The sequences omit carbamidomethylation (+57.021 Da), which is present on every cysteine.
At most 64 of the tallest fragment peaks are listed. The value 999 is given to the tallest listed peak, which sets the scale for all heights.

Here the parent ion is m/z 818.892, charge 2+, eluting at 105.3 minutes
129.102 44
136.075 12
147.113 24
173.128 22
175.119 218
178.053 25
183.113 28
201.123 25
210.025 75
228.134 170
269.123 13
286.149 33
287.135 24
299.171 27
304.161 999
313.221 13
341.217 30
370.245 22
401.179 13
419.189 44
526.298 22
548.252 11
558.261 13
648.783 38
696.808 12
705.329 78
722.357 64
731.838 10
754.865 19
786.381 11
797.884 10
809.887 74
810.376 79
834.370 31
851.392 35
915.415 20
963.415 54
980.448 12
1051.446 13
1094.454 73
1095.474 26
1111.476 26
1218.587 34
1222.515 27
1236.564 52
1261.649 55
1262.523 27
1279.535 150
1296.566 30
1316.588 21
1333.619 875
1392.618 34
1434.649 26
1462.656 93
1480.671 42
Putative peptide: AGVLGQMEEFRDER (confident)
Molecular formula: C68H109N21O24S | Theoretical neutral mass: 1635.7675 Da | Intensity explained: 86% | Cleavages seen: 10 of 13 | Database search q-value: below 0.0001 | Order taken from the database: A1-G2, G5-Q6, F10-R11
Annotated peaks: y2 at 304.161 | b12 at 1333.619 | y1 at 175.119 | b3 at 228.134 | y10-NH3 at 1279.535 | b13 at 1462.656 | p-NH3++ at 810.376 | y11++ at 705.329 | p-H2O++ at 809.887 | y8-NH3 at 1094.454 | y5 at 722.357 | y7-NH3 at 963.415 | y3 at 419.189 | y10++ at 648.783 | y6 at 851.392 | b11 at 1218.587 | y11-NH3 at 1392.618 | y2-H2O at 286.149 | y6-NH3 at 834.370 | y10 at 1296.566 | b4 at 341.217 | int. LGQ at 299.171 | y9-NH3 at 1222.515 | y8 at 1111.476 | y2-NH3 at 287.135 | b6 at 526.298 | b12-NH3 at 1316.588 | b9 at 915.415 | y12++ at 754.865 | a4 at 313.221 | y3-H2O at 401.179 | y4-NH3 at 558.261 | y7 at 980.448 | y11-NH3++ at 696.808 | b8 at 786.381 | b13++ at 731.838

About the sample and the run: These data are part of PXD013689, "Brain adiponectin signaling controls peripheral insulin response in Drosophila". The sample under study is from Drosophila melanogaster. Sample details: material: whole larvae lysate; extract: anti-Myc immunoprecipitation. Cleavage enzyme: trypsin. MS used: Q Exactive.